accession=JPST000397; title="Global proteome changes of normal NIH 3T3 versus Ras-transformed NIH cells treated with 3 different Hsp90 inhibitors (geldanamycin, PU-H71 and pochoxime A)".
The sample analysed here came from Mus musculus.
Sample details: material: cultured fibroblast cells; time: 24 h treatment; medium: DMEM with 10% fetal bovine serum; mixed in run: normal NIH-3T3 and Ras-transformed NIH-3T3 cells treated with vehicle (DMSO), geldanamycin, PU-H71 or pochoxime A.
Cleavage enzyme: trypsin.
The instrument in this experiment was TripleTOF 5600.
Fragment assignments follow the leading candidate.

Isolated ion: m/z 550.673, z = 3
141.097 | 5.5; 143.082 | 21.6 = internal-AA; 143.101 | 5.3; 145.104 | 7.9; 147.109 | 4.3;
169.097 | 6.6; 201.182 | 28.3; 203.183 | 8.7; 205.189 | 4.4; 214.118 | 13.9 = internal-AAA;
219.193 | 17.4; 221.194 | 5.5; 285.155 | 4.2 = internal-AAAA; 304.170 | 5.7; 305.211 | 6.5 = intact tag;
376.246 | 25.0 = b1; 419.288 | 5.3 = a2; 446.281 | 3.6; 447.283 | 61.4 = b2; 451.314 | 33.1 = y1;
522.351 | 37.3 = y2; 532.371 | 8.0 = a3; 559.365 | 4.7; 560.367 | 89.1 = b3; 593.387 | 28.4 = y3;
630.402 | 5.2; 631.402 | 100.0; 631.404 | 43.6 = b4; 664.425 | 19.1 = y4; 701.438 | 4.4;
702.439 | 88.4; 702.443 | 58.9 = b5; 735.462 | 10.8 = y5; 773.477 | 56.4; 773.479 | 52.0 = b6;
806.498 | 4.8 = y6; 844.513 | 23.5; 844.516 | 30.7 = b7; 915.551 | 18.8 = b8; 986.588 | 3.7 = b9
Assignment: (+304.21)-AAIAAAAAAAAAK(+304.21) (secure, 99%)
Mods: an iTRAQ 8-plex tag on the N-terminus and an iTRAQ 8-plex tag on K13
Formula: C59[13C]14H128N20[15N]2O20
Calculated monoisotopic mass: 1649.0086 Da
Intensity explained: 60%
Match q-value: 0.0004
Neutral mass: 1648.997 Da
Order not shown by the fragments: none